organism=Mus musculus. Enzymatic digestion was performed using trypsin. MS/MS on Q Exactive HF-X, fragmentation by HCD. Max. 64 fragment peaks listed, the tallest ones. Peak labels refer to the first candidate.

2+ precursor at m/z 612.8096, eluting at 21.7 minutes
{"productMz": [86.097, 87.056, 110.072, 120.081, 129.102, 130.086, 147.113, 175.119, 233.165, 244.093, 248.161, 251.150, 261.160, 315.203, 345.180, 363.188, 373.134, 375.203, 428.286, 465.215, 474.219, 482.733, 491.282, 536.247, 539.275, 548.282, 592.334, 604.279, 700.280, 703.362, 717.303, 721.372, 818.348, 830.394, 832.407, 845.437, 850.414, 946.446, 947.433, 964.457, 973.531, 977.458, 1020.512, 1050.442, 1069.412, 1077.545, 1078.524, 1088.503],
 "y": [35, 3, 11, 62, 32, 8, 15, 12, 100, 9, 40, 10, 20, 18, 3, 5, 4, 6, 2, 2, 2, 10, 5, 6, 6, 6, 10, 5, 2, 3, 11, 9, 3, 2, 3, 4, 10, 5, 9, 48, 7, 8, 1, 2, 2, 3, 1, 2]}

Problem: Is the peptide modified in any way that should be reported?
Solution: None to report.

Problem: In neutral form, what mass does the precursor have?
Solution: That works out to 1223.605 Da: (m/z − 1.00728) × 2.

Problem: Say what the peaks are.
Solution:
147.113  y1 +K
248.161  y2 +T
363.188  y3 +D
491.282  y4 +K
592.334  y5 +T
721.372  y6 +E
850.414  y7 +E
964.457  y8 +N
482.733  y8 2+
1077.545  y9 +I
539.275  y9 2+
261.160  b2 +FI
375.203  b3 +N
977.458  b8
129.102  y1-H2O
130.086  y1-NH3
345.180  y3-H2O
703.362  y6-H2O
832.407  y7-H2O
946.446  y8-H2O
947.433  y8-NH3
474.219  y8-NH3 2+
717.303  b6-NH3
233.165  a2
244.093  int. NE
373.134  int. NEE
86.097  immonium L/I
87.056  immonium N
120.081  immonium F

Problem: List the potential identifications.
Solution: FINEETKDTK
Reliability: confident
Also possible: n/a

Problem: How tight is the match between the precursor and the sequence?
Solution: Computed m/z 612.8090, giving +1.0 ppm error.

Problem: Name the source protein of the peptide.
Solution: SKA complex subunit 1 (Ska1, Q9CPV1), residues 196 to 205.

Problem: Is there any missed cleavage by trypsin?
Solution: 1 missed: after K7.